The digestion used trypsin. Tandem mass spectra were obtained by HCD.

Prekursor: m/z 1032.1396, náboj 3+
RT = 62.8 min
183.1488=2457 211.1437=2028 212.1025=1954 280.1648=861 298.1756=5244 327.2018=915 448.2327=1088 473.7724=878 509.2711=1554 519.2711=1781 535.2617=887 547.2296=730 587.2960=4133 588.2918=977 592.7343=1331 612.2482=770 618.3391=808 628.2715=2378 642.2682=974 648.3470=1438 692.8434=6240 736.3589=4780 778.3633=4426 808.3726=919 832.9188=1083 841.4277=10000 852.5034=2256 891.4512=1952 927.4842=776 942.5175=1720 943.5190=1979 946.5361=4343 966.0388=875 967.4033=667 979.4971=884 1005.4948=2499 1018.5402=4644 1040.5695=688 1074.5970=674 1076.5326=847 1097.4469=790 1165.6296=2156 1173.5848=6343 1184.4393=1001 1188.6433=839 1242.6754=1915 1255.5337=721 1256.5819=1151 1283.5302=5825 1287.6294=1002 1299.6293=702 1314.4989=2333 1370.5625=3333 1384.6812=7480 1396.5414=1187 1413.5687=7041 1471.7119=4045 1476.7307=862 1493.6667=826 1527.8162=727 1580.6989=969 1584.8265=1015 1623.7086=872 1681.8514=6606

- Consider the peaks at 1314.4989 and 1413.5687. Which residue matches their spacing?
  A difference of 99.0698 is observed; it matches valine (V), residue mass 99.0684.

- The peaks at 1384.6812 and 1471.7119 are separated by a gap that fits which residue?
  The separation is 87.0307, consistent with serine (S) at residue mass 87.0320.

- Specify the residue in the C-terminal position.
  Arginine [R].

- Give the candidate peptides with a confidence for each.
    [Carbamyl]-SPGHILC[Carbamidomethyl]C[Carbamidomethyl]EC[Carbamidomethyl]GVPISPNPANIC[Carbamidomethyl]VAC[Carbamidomethyl]LR	near certain, 99%

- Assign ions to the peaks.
  448.23  y3
519.27  y4
618.34  y5
778.36  y6
891.45  y7
1005.49  y8
1076.53  y9
1173.58  y10
587.30  y10^2
1287.63  y11
1384.68  y12
692.84  y12^2
1471.71  y13
736.36  y13^2
1681.85  y15
841.43  y15^2
535.26  b5
648.35  b6
808.37  b7
1097.45  b9
1314.50  b11
1413.57  b12
1623.71  b14
832.92  y15-NH3^2
183.15  internal PI-CO
211.14  internal PI
212.10  internal PN
280.16  internal PIS-H2O
298.18  internal PIS
509.27  internal PISPN